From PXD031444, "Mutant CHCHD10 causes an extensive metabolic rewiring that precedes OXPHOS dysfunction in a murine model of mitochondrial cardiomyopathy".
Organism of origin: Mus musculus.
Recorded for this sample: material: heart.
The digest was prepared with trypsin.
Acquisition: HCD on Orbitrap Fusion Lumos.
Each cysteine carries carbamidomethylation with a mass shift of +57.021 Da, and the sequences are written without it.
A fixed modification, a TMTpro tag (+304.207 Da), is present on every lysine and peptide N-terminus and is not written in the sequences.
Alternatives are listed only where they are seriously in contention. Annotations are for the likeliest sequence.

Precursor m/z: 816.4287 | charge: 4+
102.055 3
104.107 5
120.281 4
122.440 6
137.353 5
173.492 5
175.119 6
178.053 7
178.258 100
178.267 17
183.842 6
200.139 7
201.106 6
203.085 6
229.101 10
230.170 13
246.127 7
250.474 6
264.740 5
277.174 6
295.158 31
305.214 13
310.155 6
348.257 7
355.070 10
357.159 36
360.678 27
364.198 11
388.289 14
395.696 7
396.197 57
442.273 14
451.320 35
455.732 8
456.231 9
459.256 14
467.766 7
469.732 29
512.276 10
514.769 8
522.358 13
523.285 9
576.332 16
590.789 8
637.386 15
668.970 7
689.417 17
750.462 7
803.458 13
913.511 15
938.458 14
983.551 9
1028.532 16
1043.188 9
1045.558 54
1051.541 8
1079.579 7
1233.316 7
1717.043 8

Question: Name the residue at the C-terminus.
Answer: Residue: lysine (K).

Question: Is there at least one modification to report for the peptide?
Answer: Yes - oxidation on M2.

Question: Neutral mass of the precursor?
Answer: Result 3261.686 Da; calc: (m/z − 1.00728) × 4.

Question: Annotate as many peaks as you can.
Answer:
451.320 → y(1) +K
522.358 → y(2) +A
637.386 → y(3) +D
750.462 → y(4) +I
1079.579 → y(7) +AEE
913.511 → y(11)^2+
442.273 → b(1) +H
295.158 → b(2)^2+ +M[+15.9949]
360.678 → b(3)^2+ +M
396.197 → b(4)^2+ +A
938.458 → b(5) +F
469.732 → b(5)^2+
1051.541 → b(6) +I
590.789 → b(7)^2+ +E
102.055 → imm. E
305.214 → tag ion

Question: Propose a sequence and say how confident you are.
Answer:
1. HM[+15.9949]MAFIEQEANEKAEEIDAK, 0.90
2. HMM[+15.9949]AFIEQEANEKAEEIDAK, 0.10
The peaks do not settle the modification site.

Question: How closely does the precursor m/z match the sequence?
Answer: From the calculated m/z, 816.4281, an error of +0.8 ppm follows.

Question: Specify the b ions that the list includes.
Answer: b1, b2, b3, b4, b5, b6 and b7.